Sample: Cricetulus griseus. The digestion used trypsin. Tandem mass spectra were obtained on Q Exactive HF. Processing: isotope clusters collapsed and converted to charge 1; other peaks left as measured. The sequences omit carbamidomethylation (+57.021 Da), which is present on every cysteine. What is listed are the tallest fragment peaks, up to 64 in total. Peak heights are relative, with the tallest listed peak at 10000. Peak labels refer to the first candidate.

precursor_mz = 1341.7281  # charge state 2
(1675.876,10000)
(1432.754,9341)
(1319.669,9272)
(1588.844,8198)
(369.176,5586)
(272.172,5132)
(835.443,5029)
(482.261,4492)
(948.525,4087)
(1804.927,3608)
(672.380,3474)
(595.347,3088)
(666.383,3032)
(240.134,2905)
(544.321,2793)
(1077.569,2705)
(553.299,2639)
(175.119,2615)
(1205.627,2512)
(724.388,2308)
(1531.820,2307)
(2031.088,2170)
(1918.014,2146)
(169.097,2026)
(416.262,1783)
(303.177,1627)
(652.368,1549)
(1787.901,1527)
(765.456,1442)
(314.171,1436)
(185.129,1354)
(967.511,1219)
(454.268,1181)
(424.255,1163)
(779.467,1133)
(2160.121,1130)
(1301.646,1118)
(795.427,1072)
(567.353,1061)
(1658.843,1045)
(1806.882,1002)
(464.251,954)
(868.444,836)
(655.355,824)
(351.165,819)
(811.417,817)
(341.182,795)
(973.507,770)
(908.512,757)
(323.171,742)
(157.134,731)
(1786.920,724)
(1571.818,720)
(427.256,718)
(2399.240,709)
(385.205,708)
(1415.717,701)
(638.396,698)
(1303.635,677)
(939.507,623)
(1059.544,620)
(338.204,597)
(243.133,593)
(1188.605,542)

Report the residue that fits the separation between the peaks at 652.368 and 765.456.
A difference of 113.088 is observed; it matches leucine or isoleucine (L/I), residue mass 113.084.

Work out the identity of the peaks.
175.12 y_1 | 303.18 y_2 | 416.26 y_3 | 544.32 y_4 | 672.38 y_5 | 835.44 y_6 | 948.53 y_7 | 1077.57 y_8 | 1205.63 y_9 | 1319.67 y_10 | 1432.75 y_11 | 1531.82 y_12 | 1588.84 y_13 | 1675.88 y_14 | 1804.93 y_15 | 1918.01 y_16 | 2031.09 y_17 | 2160.12 y_18 | 2399.24 y_21 | 185.13 b_2 | 652.37 b_7 | 765.46 b_8 | 655.36 y_5-NH3 | 1188.61 y_9-NH3 | 1415.72 y_11-NH3 | 1571.82 y_13-NH3 | 1658.84 y_14-NH3 | 1786.92 y_15-H2O | 1787.90 y_15-NH3 | 157.13 a_2 | 169.10 internal PA | 240.13 internal PAA | 243.13 internal EL | 314.17 internal AEL | 369.18 internal PAAE | 427.26 internal AELL | 482.26 internal PAAEL | 595.35 internal PAAELL

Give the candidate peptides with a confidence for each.
ALVPAAELLESGVINQELYQQLQR, probability 99%

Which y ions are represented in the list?
y1, y2, y3, y4, y5, y6, y7, y8, y9, y10, y11, y12, y13, y14, y15, y16, y17, y18 and y21.

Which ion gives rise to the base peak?
mz=1675.876; ion=y_14; description=the last 14 residues (SGVINQELYQQLQR), charge 1+

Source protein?
Plectin (LOC113834516, A0A8C2MMF7), residues 3124 to 3147; number of other genes with the same peptide: 1.